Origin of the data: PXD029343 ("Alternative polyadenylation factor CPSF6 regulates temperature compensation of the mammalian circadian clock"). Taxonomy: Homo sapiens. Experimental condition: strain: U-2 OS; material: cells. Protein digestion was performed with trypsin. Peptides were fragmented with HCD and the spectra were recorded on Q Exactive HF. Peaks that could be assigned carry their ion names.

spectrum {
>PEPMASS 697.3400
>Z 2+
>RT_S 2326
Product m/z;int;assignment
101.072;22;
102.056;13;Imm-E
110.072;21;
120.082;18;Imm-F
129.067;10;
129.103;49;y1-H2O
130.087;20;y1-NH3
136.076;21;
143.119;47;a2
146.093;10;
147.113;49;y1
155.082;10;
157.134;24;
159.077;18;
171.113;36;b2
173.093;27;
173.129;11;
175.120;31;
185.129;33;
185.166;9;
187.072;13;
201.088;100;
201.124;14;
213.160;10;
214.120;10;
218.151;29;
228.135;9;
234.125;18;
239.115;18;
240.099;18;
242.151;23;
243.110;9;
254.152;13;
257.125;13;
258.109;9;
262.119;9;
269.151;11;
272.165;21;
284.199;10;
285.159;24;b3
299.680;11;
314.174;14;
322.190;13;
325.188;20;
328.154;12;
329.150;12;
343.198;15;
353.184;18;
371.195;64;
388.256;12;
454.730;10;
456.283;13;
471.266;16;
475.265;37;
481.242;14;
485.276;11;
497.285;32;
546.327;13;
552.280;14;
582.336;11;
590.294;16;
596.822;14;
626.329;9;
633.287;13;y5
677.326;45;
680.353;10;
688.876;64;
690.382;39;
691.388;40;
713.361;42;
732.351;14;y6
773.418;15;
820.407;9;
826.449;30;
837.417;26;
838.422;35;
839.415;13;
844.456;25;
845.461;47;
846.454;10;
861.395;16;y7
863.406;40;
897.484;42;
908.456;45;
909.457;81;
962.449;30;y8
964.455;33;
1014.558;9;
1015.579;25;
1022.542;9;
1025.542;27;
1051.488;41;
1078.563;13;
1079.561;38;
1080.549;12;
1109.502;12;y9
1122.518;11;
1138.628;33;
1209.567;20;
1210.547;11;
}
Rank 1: AVNFTEVNEENK (confidence 90%)
Explained intensity: 15% | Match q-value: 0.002 | Protein: Rho GTPase-activating protein 29 (ARHGAP29, Q52LW3) | Location: 114-125 | Observed mass: 1392.665 Da | Order not fixed by the main ion series: A1-V2, N8-N11
Looks chimeric with: LASASTWSDGGSVR (2+), giving y1 175.120, b2 185.129, b4 343.198, y5 475.265, y6 590.294, y7 677.326, y8 863.406, y9 964.455, y10 1051.488, y11 1122.518